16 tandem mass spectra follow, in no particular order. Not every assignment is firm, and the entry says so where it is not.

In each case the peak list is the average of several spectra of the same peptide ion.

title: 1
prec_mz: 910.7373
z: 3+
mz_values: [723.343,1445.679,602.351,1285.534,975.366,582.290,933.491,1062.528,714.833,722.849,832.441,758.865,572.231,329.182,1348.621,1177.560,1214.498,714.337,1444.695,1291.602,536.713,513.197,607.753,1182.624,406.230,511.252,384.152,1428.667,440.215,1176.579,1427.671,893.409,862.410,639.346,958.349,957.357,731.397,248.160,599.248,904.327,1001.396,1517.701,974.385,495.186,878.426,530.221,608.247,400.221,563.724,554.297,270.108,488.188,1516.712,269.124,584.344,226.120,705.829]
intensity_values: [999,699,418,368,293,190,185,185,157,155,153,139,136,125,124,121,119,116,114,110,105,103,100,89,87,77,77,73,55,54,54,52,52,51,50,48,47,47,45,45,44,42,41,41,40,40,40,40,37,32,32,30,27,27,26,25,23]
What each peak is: {"y2": 248.160, "y4": 406.230, "y6": 602.351, "y7": 731.397, "y8": 832.441, "y9": 933.491, "y10": 1062.528, "y11": 1177.560, "y12": 1291.602, "y13": 1348.621, "y14": 1445.679, "y14²⁺": 723.343, "y15": 1516.712, "y15²⁺": 758.865, "y18²⁺": 878.426, "b5": 530.221, "b9": 904.327, "b10": 975.366, "b10²⁺": 488.188, "b11²⁺": 536.713, "b12²⁺": 572.231, "b13": 1214.498, "b13²⁺": 607.753, "b14": 1285.534, "y6-H2O": 584.344, "y14-H2O": 1427.671, "y14-H2O²⁺": 714.337, "y14-NH3²⁺": 714.833, "b5-NH3": 513.197, "b10-H2O": 957.357, "b12-NH3²⁺": 563.724, "int APG": 226.120, "int PGN": 269.124, "int PGNN[+0.9840]": 384.152, "b13²⁺ M+1": 608.247, "b10-H2O M+1": 958.349, "y14-H2O M+1": 1428.667, "y15 M+1": 1517.701}
Match: GDDNKN[+0.9840]SGDAPAAAPGNN[+0.9840]ETTEPVGTTK (50%); or GDDNKN[+0.9840]SGDAPAAAPGN[+0.9840]NETTEPVGTTK (30%); or GDDN[+0.9840]KNSGDAPAAAPGNN[+0.9840]ETTEPVGTTK (10%); or GDDN[+0.9840]KNSGDAPAAAPGN[+0.9840]NETTEPVGTTK (5%)
Positional isomers that this scan does not fully resolve.

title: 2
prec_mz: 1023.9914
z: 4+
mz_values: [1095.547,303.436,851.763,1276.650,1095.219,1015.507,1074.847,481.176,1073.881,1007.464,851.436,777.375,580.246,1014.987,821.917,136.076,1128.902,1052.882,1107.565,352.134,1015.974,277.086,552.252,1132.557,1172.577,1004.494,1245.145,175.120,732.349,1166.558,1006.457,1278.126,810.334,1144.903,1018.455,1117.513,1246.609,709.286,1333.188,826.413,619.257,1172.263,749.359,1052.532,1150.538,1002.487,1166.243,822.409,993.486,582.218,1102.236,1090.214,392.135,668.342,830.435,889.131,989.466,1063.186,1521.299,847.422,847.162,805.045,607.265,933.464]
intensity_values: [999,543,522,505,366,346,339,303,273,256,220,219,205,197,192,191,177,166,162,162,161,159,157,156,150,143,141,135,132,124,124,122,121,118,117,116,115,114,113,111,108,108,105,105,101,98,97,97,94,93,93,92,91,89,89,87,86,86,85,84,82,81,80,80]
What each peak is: {"y1": 175.120, "y23²⁺": 1276.650, "y23³⁺": 851.436, "y24²⁺": 1333.188, "y24³⁺": 889.131, "y30³⁺": 1128.902, "b3": 352.134, "b4": 481.176, "b5": 580.246, "b6": 709.286, "b7": 810.334, "a5": 552.252, "int PM[+15.9949]M[+15.9949]": 392.135, "int PM[+15.9949]M[+15.9949]QV": 619.257, "int PM[+15.9949]M[+15.9949]QVI": 732.349, "imm Y": 136.076, "y23³⁺ M+1": 851.763}
Match: GFM[+15.9949]EVETPM[+15.9949]M[+15.9949]QVIPGGASARPFITHHNALDLDMYLR (75%); or GFM[+15.9949]EVETPMM[+15.9949]QVIPGGASARPFITHHNALDLDM[+15.9949]YLR (5%); or GFM[+15.9949]EVETPM[+15.9949]MQVIPGGASARPFITHHNALDLDM[+15.9949]YLR (5%)
Positional isomers that this scan does not fully resolve.

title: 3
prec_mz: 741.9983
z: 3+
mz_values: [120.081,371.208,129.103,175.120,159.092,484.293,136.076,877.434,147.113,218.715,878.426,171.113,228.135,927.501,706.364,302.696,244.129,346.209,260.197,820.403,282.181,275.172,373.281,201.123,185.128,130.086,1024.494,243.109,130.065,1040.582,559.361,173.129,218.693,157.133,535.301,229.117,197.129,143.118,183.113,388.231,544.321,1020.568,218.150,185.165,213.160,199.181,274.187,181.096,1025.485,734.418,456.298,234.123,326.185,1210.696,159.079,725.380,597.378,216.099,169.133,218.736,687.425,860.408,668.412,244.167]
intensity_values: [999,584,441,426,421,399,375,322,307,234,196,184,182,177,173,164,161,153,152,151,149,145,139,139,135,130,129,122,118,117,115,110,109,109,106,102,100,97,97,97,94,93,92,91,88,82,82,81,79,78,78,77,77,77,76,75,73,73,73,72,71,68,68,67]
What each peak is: {"y1": 175.120, "y2": 274.187, "y3": 388.231, "y4": 535.301, "y6": 706.364, "y7": 820.403, "y8": 877.434, "y9": 1024.494, "b3": 243.109, "y3-NH3": 371.208, "y8-NH3": 860.408, "imm F": 120.081, "imm W": 159.092, "y8 M+1": 878.426, "y9 M+1": 1025.485}
Match: GGQWNDDAELNFGNGNFNVR (90%)

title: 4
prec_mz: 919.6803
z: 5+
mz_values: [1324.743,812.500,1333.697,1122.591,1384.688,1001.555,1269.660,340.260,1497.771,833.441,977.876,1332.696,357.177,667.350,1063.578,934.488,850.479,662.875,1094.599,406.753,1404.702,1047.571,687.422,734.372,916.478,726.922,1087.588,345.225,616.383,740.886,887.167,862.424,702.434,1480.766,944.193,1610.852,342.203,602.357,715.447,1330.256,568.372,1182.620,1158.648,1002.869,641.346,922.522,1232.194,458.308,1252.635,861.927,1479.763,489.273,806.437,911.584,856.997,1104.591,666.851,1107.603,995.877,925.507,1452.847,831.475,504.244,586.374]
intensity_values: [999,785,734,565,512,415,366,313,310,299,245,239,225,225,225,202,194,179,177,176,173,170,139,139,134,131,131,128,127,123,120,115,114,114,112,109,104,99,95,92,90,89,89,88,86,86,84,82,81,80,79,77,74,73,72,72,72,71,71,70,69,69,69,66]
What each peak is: {"y5": 616.383, "y6": 715.447, "y7": 812.500, "y7²⁺": 406.753, "y8": 911.584, "y12": 1324.743, "y12²⁺": 662.875, "y13": 1452.847, "y13²⁺": 726.922, "y15²⁺": 856.997, "y16²⁺": 922.522, "y20²⁺": 1094.599, "y21²⁺": 1158.648, "y22²⁺": 1232.194, "y24²⁺": 1330.256, "y24³⁺": 887.167, "y25³⁺": 925.507, "y30³⁺": 1087.588, "b6": 734.372, "b7": 833.441, "b8": 934.488, "b9": 1047.571, "b10": 1104.591, "b8-H2O": 916.478}
Match: FKETDLVTIGN[+0.9840]DAWATGN[+0.9840]PVFKGSSLMFLKPGMQVPVSQLIR (90%)

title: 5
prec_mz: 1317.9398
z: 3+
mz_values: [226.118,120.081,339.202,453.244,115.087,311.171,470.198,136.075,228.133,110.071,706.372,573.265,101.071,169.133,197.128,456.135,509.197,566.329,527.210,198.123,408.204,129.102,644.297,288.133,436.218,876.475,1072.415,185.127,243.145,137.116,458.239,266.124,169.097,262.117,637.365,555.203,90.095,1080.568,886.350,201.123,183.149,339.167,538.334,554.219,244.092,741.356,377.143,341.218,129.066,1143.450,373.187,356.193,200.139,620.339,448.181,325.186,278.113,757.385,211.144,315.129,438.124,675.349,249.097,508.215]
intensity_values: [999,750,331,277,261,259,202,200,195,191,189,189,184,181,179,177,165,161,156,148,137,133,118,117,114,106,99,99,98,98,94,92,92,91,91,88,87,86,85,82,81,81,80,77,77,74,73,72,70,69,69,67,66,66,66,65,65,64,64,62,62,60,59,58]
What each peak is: {"y4": 408.204, "y8": 706.372, "y10": 876.475, "y12": 1080.568, "b3": 244.092, "y1-H2O": 129.102, "imm Q": 101.071, "imm F": 120.081, "imm Y": 136.075}
Match: GEGMTNN[+0.9840]GRGALRQN[+0.9840]GDGVGGSITYDYEGFGIGAAVSSSK (40%); or GEGMTN[+0.9840]NGRGALRQN[+0.9840]GDGVGGSITYDYEGFGIGAAVSSSK (10%); or GEGMTN[+0.9840]N[+0.9840]GRGALRQNGDGVGGSITYDYEGFGIGAAVSSSK (10%)
Positional isomers that this scan does not fully resolve.

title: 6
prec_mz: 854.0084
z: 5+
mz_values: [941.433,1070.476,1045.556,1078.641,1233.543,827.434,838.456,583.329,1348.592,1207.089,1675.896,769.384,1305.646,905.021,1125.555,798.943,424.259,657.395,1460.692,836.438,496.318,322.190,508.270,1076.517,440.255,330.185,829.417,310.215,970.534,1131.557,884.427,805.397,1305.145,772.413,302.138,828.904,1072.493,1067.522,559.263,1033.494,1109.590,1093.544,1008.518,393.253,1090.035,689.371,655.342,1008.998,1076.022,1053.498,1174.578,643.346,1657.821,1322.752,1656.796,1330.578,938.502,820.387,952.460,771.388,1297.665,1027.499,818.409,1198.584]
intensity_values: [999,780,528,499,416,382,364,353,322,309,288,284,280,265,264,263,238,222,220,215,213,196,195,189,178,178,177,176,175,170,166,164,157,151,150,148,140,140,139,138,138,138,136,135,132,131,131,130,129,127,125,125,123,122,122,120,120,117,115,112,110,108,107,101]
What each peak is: {"y2": 322.190, "y3": 508.270, "y4": 655.342, "y5": 769.384, "y6": 884.427, "y7": 941.433, "y8": 1070.476, "y9": 1233.543, "y10": 1348.592, "y13": 1657.821, "y13²⁺": 829.417, "y16²⁺": 1008.998, "y21²⁺": 1305.646, "b8": 689.371, "b20²⁺": 1076.022, "b21²⁺": 1125.555, "b22²⁺": 1207.089, "b24²⁺": 1305.145, "y10-H2O": 1330.578, "b3-H2O": 330.185, "b20-NH3²⁺": 1067.522, "b22-NH3²⁺": 1198.584, "int PVI": 310.215, "int PVPV": 393.253, "b20²⁺ M+1": 1076.517}
Match: FSLGAGVGVVEHPYKDYDTDVYPVPVIN[+0.9840]YEGDNFWFR (90%)

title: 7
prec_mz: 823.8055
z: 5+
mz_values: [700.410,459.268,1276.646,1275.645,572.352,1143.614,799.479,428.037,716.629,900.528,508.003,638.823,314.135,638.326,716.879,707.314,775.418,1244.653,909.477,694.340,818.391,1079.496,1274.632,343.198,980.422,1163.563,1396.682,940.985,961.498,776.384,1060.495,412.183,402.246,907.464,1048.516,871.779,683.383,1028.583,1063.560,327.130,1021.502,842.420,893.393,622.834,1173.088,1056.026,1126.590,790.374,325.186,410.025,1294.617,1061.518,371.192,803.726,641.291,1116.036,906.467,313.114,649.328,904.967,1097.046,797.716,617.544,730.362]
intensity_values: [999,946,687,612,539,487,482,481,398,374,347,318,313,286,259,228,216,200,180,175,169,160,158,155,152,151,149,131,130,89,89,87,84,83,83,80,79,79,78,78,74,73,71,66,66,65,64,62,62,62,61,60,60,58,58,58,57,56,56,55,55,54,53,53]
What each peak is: {"y3": 402.246, "y4": 459.268, "y5": 572.352, "y6": 700.410, "y7": 799.479, "y8": 900.528, "y9": 1028.583, "y10": 1143.614, "b7": 730.362, "y6-NH3": 683.383, "y10-NH3": 1126.590, "b3-H2O": 314.135}
Match: ETTPTTVN[+0.9840]GGTVHFKGEVVN[+0.9840]AAC[+57.0215]AVDAGSVDQTVQLGQVR (90%)

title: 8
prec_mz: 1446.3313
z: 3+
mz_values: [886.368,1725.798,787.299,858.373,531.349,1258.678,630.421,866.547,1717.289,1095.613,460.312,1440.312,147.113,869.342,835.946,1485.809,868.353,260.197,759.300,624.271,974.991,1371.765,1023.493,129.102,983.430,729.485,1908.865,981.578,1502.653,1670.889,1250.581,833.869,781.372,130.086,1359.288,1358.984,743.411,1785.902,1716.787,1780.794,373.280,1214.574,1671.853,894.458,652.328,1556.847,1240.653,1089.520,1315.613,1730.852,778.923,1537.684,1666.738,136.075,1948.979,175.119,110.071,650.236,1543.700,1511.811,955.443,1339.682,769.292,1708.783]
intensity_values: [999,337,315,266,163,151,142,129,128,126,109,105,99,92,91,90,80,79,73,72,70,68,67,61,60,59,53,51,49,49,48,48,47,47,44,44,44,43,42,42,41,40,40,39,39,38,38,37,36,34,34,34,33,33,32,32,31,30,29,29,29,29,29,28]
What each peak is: {"y1": 147.113, "y2": 260.197, "y3": 373.280, "y4": 460.312, "y5": 531.349, "y6": 630.421, "y7": 729.485, "y8": 866.547, "y9": 981.578, "y10": 1095.613, "y11": 1258.678, "y12": 1371.765, "y13": 1485.809, "y13²⁺": 743.411, "y14": 1556.847, "y14²⁺": 778.923, "y15": 1670.889, "y15²⁺": 835.946, "y16": 1785.902, "y17": 1948.979, "y17²⁺": 974.991, "b6": 650.236, "b7": 787.299, "b8": 886.368, "b9": 983.430, "b12": 1250.581, "b15": 1537.684, "b16": 1666.738, "b16²⁺": 833.869, "b18": 1908.865, "y1-H2O": 129.102, "y1-NH3": 130.086, "y11-H2O": 1240.653, "y18-H2O²⁺": 1023.493, "y31-H2O²⁺": 1717.289, "b7-H2O": 769.292, "b8-H2O": 868.353, "b8-NH3": 869.342, "a7": 759.300, "a8": 858.373, "prec-H2O³⁺": 1440.312, "imm H": 110.071, "imm Y": 136.075}
Match: FDGNTDHVPPGLSAEELESYN[+0.9840]DYDNANLYNDHVVASLIK (99%)

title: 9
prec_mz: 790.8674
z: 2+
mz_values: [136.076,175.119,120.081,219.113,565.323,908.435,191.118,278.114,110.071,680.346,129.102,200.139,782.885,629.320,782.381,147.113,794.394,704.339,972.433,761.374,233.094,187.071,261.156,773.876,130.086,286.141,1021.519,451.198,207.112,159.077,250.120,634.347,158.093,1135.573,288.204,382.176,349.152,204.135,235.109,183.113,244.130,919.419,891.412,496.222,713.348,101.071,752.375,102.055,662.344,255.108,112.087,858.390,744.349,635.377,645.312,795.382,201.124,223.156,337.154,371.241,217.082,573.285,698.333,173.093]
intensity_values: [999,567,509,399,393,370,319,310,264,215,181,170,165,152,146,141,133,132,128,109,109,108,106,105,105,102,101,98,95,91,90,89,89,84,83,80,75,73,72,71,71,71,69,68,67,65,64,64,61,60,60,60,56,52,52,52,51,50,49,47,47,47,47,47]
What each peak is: {"y1": 175.119, "y2": 288.204, "y5": 629.320, "y6": 744.349, "y7": 858.390, "y8": 972.433, "b2": 219.113, "b3": 382.176, "b4": 496.222, "y1-NH3": 158.093, "y3-CH4SO": 371.241, "y5-CH4SO": 565.323, "y6-CH4SO": 680.346, "y7-CH4SO": 794.394, "y8-CH4SO": 908.435, "y9-CH4SO": 1021.519, "y10-CH4SO": 1135.573, "a2": 191.118, "int AY-CO": 207.112, "int AY": 235.109, "int YN-CO": 250.120, "int YN": 278.114, "int AYN": 349.152, "imm H": 110.071, "imm R-NH3": 112.087, "imm F": 120.081, "imm Y": 136.076}
Match: FAYNINNN[+0.9840]GHM[+15.9949]LR (99%)

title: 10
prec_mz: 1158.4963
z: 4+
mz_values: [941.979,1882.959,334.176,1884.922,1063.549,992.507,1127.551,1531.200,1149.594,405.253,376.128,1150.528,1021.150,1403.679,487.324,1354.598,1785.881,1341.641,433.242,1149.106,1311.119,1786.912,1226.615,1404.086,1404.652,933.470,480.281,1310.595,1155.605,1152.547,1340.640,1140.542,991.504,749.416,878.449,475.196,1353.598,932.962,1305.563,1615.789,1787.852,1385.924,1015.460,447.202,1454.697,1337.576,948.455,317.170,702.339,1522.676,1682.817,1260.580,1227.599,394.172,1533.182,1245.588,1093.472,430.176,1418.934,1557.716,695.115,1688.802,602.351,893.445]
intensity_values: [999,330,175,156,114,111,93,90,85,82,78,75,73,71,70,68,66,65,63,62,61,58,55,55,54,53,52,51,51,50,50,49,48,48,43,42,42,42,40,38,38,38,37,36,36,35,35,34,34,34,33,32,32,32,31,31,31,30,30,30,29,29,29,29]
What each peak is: {"y4": 487.324, "y5": 602.351, "y6": 749.416, "y7": 878.449, "y8": 992.507, "y9": 1063.549, "y10": 1226.615, "y11": 1341.641, "y12": 1454.697, "y16²⁺": 948.455, "y21²⁺": 1260.580, "y22²⁺": 1311.119, "b4": 376.128, "b5": 475.196, "y26-H2O²⁺": 1522.676, "a5": 447.202, "y10 M+1": 1227.599}
Match: GGNM[+15.9949]VDQDWM[+15.9949]DSSNPGTWTDESRHPDTQLN[+0.9840]YANEFDLNIK (60%); or GGNM[+15.9949]VDQDWM[+15.9949]DSSN[+0.9840]PGTWTDESRHPDTQLNYANEFDLNIK (30%)
Positional isomers that this scan does not fully resolve.

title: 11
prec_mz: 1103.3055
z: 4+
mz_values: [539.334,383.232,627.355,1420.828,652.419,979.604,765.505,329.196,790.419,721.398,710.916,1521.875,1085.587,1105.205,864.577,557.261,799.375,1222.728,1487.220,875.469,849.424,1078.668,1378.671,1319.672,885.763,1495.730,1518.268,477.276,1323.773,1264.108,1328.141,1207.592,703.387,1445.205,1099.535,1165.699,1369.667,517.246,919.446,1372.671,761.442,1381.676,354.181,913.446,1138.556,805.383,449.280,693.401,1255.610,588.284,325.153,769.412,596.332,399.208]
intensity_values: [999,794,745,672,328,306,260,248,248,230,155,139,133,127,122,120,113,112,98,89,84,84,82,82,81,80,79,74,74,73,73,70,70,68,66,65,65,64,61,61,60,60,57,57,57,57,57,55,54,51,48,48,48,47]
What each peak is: {"y3": 329.196, "y5": 539.334, "y6": 652.419, "y7": 765.505, "y8": 864.577, "y9": 979.604, "y10": 1078.668, "y11": 1165.699, "y12": 1222.728, "y13": 1323.773, "y14": 1420.828, "y14²⁺": 710.916, "y15": 1521.875, "y15²⁺": 761.442, "b5": 517.246, "b6": 588.284, "int PNAA": 354.181, "int PTGSVD": 557.261}
Match: FSPNAANSDFTATNIHVTSHGTEFTLQTPTGSVDVLLPLPGR (90%)

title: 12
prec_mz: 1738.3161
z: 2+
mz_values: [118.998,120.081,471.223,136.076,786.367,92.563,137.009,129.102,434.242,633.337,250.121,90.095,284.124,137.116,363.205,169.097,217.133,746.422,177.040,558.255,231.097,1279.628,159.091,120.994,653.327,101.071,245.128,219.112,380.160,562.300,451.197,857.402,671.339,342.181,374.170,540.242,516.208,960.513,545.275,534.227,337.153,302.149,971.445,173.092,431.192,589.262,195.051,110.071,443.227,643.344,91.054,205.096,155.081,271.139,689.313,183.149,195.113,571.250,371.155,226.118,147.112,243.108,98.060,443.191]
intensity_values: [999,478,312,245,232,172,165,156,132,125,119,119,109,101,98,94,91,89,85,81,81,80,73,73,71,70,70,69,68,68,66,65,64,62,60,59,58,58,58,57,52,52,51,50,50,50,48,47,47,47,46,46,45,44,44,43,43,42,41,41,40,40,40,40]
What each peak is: {"y1": 147.112, "y2": 250.121, "y3": 363.205, "y4": 434.242, "y5": 562.300, "y6": 633.337, "y7": 746.422, "y9": 960.513, "y12": 1279.628, "b2": 219.112, "y1-H2O": 129.102, "y5-NH3": 545.275, "b3-H2O": 302.149, "b4-H2O": 431.192, "b6-H2O": 589.262, "int AQA": 271.139, "int PPF": 342.181, "int PFE": 374.170, "int PPFE": 471.223, "int PPFES": 558.255, "int PPFESI": 671.339, "int PFESID": 689.313, "imm Q": 101.071, "imm F": 120.081, "imm Y": 136.076}
Match: FATEASYPPFESIDAN[+0.9840]N[+0.9840]QIVGFDVDLAQALCK (90%)

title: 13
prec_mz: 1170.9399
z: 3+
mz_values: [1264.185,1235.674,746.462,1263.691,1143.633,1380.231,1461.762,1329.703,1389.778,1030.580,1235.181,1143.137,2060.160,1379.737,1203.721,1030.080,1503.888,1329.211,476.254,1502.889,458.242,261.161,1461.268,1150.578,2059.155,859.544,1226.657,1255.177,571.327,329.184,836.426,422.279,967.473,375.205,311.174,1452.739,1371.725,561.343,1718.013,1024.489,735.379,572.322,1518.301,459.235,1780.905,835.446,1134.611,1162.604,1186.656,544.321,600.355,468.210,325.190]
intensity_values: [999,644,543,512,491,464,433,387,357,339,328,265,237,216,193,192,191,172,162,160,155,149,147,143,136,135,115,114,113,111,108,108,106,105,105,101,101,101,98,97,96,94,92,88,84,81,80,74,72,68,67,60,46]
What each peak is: {"y3": 422.279, "y6": 746.462, "y7": 859.544, "y10": 1203.721, "y11": 1389.778, "y12": 1502.889, "y17": 2060.160, "y17²⁺": 1030.580, "y19²⁺": 1143.633, "y21²⁺": 1235.674, "y22²⁺": 1264.185, "y23²⁺": 1329.703, "y24²⁺": 1380.231, "y25²⁺": 1461.762, "y26²⁺": 1518.301, "b2": 261.161, "b3": 375.205, "b4": 476.254, "y19-H2O²⁺": 1134.611, "y21-H2O²⁺": 1226.657, "y22-H2O²⁺": 1255.177, "y24-NH3²⁺": 1371.725, "y25-H2O²⁺": 1452.739, "b4-H2O": 458.242, "b4-NH3": 459.235, "b5-H2O": 571.327, "b5-NH3": 572.322, "b6-NH3": 735.379, "b7-H2O": 835.446, "b7-NH3": 836.426, "b8-NH3": 967.473, "b9-NH3": 1024.489, "int LNT-H2O": 311.174, "int PLN": 325.190, "int LNT": 329.184, "int PLNFK": 600.355, "y12 M+1": 1503.888}
Match: FLNTLYTMGPSPEPN[+0.9840]MTILWSEKLPLNFKK (99%)

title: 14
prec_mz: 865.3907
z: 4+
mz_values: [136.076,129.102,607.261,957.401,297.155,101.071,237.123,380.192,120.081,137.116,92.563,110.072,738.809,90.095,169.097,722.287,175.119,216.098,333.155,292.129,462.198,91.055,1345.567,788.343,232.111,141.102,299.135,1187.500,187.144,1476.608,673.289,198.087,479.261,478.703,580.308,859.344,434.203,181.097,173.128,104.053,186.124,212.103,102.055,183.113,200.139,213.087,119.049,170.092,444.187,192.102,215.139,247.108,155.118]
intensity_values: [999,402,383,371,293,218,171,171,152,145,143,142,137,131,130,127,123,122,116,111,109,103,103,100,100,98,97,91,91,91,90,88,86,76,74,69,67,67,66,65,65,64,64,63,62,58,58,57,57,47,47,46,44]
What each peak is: {"y1": 175.119, "y5": 607.261, "y6": 722.287, "y7": 859.344, "y8²⁺": 478.703, "y10": 1187.500, "y12": 1345.567, "y12²⁺": 673.289, "y13": 1476.608, "y13²⁺": 738.809, "y14²⁺": 788.343, "b3": 216.098, "b3-H2O": 198.087, "b5-H2O": 462.198, "int PA-CO": 141.102, "int PA": 169.097, "int TL-CO": 187.144, "int TL": 215.139, "int CK": 232.111, "int YQ": 292.129, "int PAQ": 297.155, "imm Q": 101.071, "imm E": 102.055, "imm M": 104.053, "imm H": 110.072, "imm Y": 136.076}
Match: GGTYTPAQTVTLGDETYQVMSACKPHDC[+57.0215]GSQR (90%)

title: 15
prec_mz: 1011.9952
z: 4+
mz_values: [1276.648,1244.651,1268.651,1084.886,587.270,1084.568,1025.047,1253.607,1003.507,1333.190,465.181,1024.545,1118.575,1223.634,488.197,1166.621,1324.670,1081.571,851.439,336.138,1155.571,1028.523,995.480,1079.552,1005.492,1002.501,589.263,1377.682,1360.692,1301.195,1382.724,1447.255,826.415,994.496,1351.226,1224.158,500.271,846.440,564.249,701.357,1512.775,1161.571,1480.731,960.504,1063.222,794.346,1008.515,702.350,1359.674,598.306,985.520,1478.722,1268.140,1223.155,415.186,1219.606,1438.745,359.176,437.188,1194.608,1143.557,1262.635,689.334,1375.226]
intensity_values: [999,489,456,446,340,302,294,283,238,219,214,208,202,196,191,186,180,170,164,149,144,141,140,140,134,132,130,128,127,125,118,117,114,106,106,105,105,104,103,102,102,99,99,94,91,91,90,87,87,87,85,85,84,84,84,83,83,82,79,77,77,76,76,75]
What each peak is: {"y4": 598.306, "y6": 826.415, "y23²⁺": 1276.648, "y23³⁺": 851.439, "y24²⁺": 1333.190, "y25²⁺": 1382.724, "y27³⁺": 1008.515, "b3": 336.138, "b4": 465.181, "b5": 564.249, "b7": 794.346, "y22-NH3²⁺": 1219.606, "y23-CH4SO²⁺": 1244.651, "y23-NH3²⁺": 1268.140, "y24-CH4SO²⁺": 1301.195, "y24-NH3²⁺": 1324.670, "a4": 437.188, "int MQV": 359.176, "int PMMQ": 488.197, "int PMMQV": 587.270}
Match: GFMEVETPMMQVIPGGAAARPFITHHNALDLDM[+15.9949]YLR (60%); or GFMEVETPMMQVIPGGASARPFITHHNALDLDMYLR (25%)
Different peptides fit this precursor.

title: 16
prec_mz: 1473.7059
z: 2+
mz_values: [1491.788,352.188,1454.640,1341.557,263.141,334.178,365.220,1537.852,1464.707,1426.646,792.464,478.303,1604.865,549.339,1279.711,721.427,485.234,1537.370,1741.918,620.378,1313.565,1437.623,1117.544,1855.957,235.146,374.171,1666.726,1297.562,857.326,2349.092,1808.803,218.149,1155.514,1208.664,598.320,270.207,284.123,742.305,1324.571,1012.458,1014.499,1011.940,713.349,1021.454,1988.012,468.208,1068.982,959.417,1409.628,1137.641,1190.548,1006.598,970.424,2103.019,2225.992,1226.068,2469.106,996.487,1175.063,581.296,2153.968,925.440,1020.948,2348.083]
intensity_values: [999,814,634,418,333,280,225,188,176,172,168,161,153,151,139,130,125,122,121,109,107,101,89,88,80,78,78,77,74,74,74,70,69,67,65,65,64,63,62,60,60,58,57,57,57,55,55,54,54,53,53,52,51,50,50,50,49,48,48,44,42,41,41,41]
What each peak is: {"y2": 218.149, "y3": 365.220, "y4": 478.303, "y5": 549.339, "y6": 620.378, "y7": 721.427, "y8": 792.464, "y10": 1006.598, "y11": 1137.641, "y12": 1208.664, "y13": 1279.711, "y15": 1491.788, "y16": 1604.865, "y17": 1741.918, "y19": 1988.012, "y20": 2103.019, "y21²⁺": 1117.544, "y22": 2349.092, "y22²⁺": 1175.063, "b5": 485.234, "b6": 598.320, "b7": 713.349, "b9": 959.417, "b19²⁺": 1021.454, "b21": 2225.992, "b24": 2469.106, "b5-NH3": 468.208, "b6-NH3": 581.296, "b13-H2O": 1437.623, "b20-H2O²⁺": 1068.982, "b22-NH3²⁺": 1155.514, "b23-H2O²⁺": 1190.548, "b24-H2O²⁺": 1226.068, "prec-H2O²⁺": 1464.707, "int PDA": 284.123}
Match: GELNAIDMDMN[+0.9840]HIPDAAMTIATAALFAK (99%)

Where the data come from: The biological material was derived from Escherichia coli. Fragmentation used: HCD.